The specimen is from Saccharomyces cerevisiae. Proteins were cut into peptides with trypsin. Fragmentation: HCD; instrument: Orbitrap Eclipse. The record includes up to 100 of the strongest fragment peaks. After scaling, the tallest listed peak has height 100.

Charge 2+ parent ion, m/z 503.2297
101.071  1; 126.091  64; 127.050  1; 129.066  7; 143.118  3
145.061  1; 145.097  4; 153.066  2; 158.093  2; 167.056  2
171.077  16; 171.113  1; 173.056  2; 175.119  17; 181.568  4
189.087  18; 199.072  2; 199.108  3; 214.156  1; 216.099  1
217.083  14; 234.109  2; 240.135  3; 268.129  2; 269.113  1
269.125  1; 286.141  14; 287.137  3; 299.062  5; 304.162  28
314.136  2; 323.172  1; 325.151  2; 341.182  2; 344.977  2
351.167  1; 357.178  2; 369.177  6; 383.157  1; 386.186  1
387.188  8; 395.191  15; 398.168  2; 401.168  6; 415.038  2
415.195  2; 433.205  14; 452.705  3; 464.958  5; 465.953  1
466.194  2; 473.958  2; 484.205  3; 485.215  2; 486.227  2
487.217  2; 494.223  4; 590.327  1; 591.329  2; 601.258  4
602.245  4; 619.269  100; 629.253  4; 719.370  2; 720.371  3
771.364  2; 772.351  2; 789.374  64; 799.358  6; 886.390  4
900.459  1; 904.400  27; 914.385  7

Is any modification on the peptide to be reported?
Yes, this peptide has acetylation on K3.

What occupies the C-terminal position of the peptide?
Arginine, written R.

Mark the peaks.
175.119  y1 +R
304.162  y2 +E
433.205  y3 +E
619.269  y5 +DA
789.374  y6 +K(ac)
395.191  y6^2
904.400  y7 +D
452.705  y7^2
217.083  b2 +TD
387.188  b3 +K(ac)
158.093  y1-NH3
287.137  y2-NH3
415.195  y3-H2O
486.227  y4-H2O
487.217  y4-NH3
601.258  y5-H2O
602.245  y5-NH3
771.364  y6-H2O
772.351  y6-NH3
386.186  y6-H2O^2
886.390  y7-H2O
199.072  b2-H2O
369.177  b3-H2O
484.205  b4-H2O
189.087  a2
494.223  parent-H2O^2
286.141  internal-DK(ac)
357.178  internal-K(ac)DA
401.168  internal-DK(ac)D
126.091  imm(K(ac)-NH3)
143.118  imm(K(ac))

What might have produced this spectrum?
TDK(ac)DAEER
Assignment confidence: secure, 99%

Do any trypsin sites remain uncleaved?
There are none.